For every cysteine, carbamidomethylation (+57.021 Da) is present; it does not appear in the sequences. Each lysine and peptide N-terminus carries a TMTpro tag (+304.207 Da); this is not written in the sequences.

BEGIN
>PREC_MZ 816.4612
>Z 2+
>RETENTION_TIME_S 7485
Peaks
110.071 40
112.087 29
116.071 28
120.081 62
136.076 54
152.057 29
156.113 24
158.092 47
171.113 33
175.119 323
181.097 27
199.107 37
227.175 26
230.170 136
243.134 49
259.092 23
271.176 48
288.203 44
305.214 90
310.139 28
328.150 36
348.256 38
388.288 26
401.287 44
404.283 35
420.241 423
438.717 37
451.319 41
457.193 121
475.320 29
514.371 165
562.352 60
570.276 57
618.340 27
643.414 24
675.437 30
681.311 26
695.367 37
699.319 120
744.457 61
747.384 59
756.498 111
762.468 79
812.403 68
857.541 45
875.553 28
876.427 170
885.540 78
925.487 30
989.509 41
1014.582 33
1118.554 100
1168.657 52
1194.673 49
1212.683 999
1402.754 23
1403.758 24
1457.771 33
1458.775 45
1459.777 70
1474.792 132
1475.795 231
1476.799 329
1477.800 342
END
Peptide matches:
1) DPTEEIEILLR, high
PTMs: only the fixed ones | Formula: C66[13C]7H123N15[15N]2O24 | Share of listed intensity explained: 60% | Bond coverage: 9 of 10 | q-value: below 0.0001 | Protein match: Ribosomal protein S6 kinase alpha-3 (RPS6KA3, P51812) | Protein's organism: Homo sapiens | Measured neutral mass: 1630.908 Da | Order taken from the database: P2-T3
Marked peaks: 112.087 immonium R-NH3 | 158.092 y1-NH3 | 171.113 internal-PT-CO | 175.119 y1 | 181.097 internal-PT-H2O | 199.107 internal-PT | 227.175 internal-IL | 243.134 internal-EI | 259.092 internal-EE | 271.176 y2-NH3 | 288.203 y2 | 305.214 intact tag | 310.139 internal-PTE-H2O | 328.150 internal-PTE | 401.287 y3 | 420.241 b1 | 457.193 internal-PTEE | 514.371 y4 | 570.276 internal-PTEEI | 618.340 b3 | 643.414 y5 | 699.319 internal-PTEEIE | 747.384 b4 | 756.498 y6 | 876.427 b5 | 885.540 y7 | 989.509 b6 | 1014.582 y8 | 1118.554 b7 | 1194.673 y10-H2O | 1212.683 y10

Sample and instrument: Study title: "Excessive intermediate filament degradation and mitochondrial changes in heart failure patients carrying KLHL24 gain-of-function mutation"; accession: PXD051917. The sample comes from Homo sapiens. Cardiomyocytes were lysed in SDS, reduced, alkylated, digested with trypsin, labelled with TMTpro, pooled and split into 20 high-pH fractions. FFPE heart tissue was digested label-free. Both were run on nanoLC C18 with Orbitrap Exploris 480 DDA. enzyme=trypsin. MS2 spectra: HCD, acquired on Orbitrap Exploris 480.